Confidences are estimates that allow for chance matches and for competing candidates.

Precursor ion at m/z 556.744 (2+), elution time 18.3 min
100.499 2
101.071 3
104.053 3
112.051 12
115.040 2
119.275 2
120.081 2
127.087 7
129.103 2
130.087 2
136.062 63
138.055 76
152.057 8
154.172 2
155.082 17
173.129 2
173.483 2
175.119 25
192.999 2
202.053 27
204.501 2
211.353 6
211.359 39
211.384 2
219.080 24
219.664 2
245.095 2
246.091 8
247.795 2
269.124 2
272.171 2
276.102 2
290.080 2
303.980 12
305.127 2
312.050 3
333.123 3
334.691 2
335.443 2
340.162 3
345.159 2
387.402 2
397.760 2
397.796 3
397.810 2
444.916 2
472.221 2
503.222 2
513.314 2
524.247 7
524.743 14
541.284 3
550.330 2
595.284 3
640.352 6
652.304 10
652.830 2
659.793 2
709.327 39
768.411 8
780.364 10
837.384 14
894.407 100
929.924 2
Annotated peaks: 175.119 = y1 +R; 524.247 = y4 +SFD; 595.284 = y5 +A; 652.304 = y6 +G; 709.327 = y7 +G; 780.364 = y8 +A; 837.384 = y9 +G; 894.407 = y10 +G; 219.080 = b2 +AM(+15.99); 276.102 = b3 +G; 333.123 = b4 +G; 155.082 = b2-64; 269.124 = b4-64; 340.162 = b5-64; 305.127 = a4; 524.743 = prec-64^2+; 104.053 = immonium M; 120.081 = immonium F
Match: AM(+15.99)GGAGGASFDR - firm, 99%
Formula: C44H69N15O17S
Theoretical neutral mass: 1111.4717 Da
Matched intensity: 45%
Peptide ends: one end was not made by the enzyme

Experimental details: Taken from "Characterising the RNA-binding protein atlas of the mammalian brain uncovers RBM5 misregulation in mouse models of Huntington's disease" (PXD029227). The material is from Mus musculus. Sample details: material: brain hemisphere dissociated cells; genotype: wild type (R6/2 littermate); treatment: UV cross-linked (254 nm); extract: oligo(dT) pull-down of RNA-bound peptides; method: Q Exactive HF, C18 nanoLC, DDA. The protease used was trypsin. These are HCD spectra.